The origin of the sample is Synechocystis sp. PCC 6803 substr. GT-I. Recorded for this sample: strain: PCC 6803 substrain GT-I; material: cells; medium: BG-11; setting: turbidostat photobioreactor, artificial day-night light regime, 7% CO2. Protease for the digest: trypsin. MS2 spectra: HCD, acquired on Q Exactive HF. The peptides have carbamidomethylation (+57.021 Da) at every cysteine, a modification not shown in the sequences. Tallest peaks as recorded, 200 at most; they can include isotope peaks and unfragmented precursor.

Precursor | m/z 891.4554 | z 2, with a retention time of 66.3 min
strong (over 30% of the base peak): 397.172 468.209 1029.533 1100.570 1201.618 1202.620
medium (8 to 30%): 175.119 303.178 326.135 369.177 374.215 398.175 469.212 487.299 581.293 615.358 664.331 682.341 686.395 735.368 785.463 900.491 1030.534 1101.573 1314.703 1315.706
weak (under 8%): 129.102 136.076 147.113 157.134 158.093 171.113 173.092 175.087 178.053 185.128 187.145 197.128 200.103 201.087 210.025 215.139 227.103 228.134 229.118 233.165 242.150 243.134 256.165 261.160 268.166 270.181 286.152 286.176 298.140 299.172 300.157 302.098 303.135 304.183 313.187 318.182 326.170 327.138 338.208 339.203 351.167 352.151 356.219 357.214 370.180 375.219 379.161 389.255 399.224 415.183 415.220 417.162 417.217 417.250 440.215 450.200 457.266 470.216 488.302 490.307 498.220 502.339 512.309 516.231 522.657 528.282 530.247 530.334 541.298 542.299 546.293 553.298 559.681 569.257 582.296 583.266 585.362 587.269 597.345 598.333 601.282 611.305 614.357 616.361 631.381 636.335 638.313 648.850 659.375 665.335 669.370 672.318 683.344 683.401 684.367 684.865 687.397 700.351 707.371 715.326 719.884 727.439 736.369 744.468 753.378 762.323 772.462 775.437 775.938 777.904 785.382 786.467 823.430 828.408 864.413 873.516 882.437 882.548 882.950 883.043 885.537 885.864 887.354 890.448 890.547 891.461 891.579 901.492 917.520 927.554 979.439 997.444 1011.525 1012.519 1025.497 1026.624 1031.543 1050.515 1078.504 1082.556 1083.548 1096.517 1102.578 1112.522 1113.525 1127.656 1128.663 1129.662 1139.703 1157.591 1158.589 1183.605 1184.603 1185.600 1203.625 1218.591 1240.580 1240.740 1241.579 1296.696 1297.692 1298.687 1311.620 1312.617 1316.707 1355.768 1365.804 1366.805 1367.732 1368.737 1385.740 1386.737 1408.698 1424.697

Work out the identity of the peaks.
175.12 [y1 +R], 303.18 [y2 +Q], 374.22 [y3 +A], 487.30 [y4 +L], 615.36 [y5 +Q], 686.40 [y6 +A], 785.46 [y7 +V], 900.49 [y8 +D], 1029.53 [y9 +E], 1100.57 [y10 +A], 1201.62 [y11 +T], 1314.70 [y12 +L], 1385.74 [y13 +A], 326.14 [b3 +[Gln->pyro-Glu]-QDV], 397.17 [b4 +A], 468.21 [b5 +A], 581.29 [b6 +L], 682.34 [b7 +T], 753.38 [b8 +A], 997.44 [b10 +ED], 1096.52 [b11 +V], 1408.70 [b14 +AQL], 158.09 [y1-NH3], 286.15 [y2-NH3], 598.33 [y5-NH3], 669.37 [y6-NH3], 1011.53 [y9-H2O], 1082.56 [y10-H2O], 1083.55 [y10-NH3], 1183.61 [y11-H2O], 1296.70 [y12-H2O], 648.85 [y12-H2O(2+)], 1367.73 [y13-H2O], 684.37 [y13-H2O(2+)], 719.88 [y14-H2O(2+)], 379.16 [b4-H2O], 450.20 [b5-H2O], 664.33 [b7-H2O], 735.37 [b8-H2O], 864.41 [b9-H2O], 979.44 [b10-H2O], 1078.50 [b11-H2O], 298.14 [a3], 369.18 [a4], 440.22 [a5], 553.30 [a6], 882.95 [prec-NH3(2+)], 891.46 [prec(2+)], 157.13 [internal AL-CO], 173.09 [internal TA], 185.13 [internal AL], 187.15 [internal LT-CO], 197.13 [internal LT-H2O], 200.10 [internal AQ], 201.09 [internal AE], 215.14 [internal LT], 242.15 [internal QL], 256.17 [internal AAL], 268.17 [internal ALT-H2O], 286.18 [internal ALT], 299.17 [internal VAQ], 313.19 [internal AQL], 357.21 [internal AALT], 415.18 [internal AEDV], 415.22 [internal LTAE], 417.16 [internal TAED], 304.18 [y2 isotope], 327.14 [b3 isotope], 370.18 [a4 isotope], 375.22 [y3 isotope], 398.18 [b4 isotope], 469.21 [b5 isotope], 470.22 [b5 2nd isotope], 488.30 [y4 isotope], 582.30 [b6 isotope], 616.36 [y5 isotope], 665.34 [b7-H2O isotope], 683.34 [b7 isotope], 684.87 [y13-H2O(2+) isotope], 687.40 [y6 isotope], 736.37 [b8-H2O isotope], 786.47 [y7 isotope], 901.49 [y8 isotope], 1030.53 [y9 isotope], 1031.54 [y9 2nd isotope], 1101.57 [y10 isotope], 1102.58 [y10 2nd isotope], 1184.60 [y11-H2O isotope], 1185.60 [y11-H2O 2nd isotope], 1202.62 [y11 isotope], 1203.63 [y11 2nd isotope], 1297.69 [y12-H2O isotope], 1298.69 [y12-H2O 2nd isotope], 1315.71 [y12 isotope], 1316.71 [y12 2nd isotope], 1368.74 [y13-H2O isotope], 1386.74 [y13 isotope]

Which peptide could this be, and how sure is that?
- [Gln->pyro-Glu]-QDVAALTAEDVAQLAQR, 99%
Further peaks fit a co-eluting peptide: LGLAADLPIPGVVIYGGR, charge 2, m/z 891.02; its peaks: 171.11 [b2], 541.30 [b6], 917.52 [y9], 1127.66 [y11], 1240.74 [y12], 1355.77 [y13]